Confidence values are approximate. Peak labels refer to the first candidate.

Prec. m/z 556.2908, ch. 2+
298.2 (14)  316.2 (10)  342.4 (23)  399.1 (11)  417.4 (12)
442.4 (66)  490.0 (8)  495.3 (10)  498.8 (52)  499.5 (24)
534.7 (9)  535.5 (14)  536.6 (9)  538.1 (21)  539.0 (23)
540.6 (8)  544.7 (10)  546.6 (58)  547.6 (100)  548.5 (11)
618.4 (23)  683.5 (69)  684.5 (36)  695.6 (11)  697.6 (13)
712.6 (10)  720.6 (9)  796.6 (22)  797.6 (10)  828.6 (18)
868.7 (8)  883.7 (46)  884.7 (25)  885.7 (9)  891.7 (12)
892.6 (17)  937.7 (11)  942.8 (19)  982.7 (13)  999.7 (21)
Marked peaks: [(417.4, "y3 +LER"), (546.6, "y4 +E"), (683.5, "y5 +H"), (342.4, "y5^2"), (796.6, "y6 +I"), (399.1, "y6^2"), (883.7, "y7 +S"), (442.4, "y7^2"), (498.8, "y8^2 +L"), (316.2, "b3 +DLS"), (937.7, "b8"), (298.2, "b3-H2O"), (547.6, "parent-H2O^2"), (684.5, "y5 M+1"), (797.6, "y6 M+1"), (884.7, "y7 M+1")]
Sequences that fit:
1. DLSIHELER, 99%
Mods: none | Theoretical neutral mass: 1110.5669 Da | Share of listed intensity explained: 63% | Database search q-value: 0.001 | Observed mass: 1110.567 Da

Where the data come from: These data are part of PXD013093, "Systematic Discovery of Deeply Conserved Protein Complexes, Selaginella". The sample was prepared from Selaginella moellendorffii. Experimental condition: run type: fraction series; material: green tissue; extract: native protein extract, size exclusion chromatography; fraction: SEC fraction 03. Proteolysis was carried out with trypsin. MS instrument: Orbitrap Fusion Lumos. Fragment masses are of low resolution, good to about 0.5 m/z.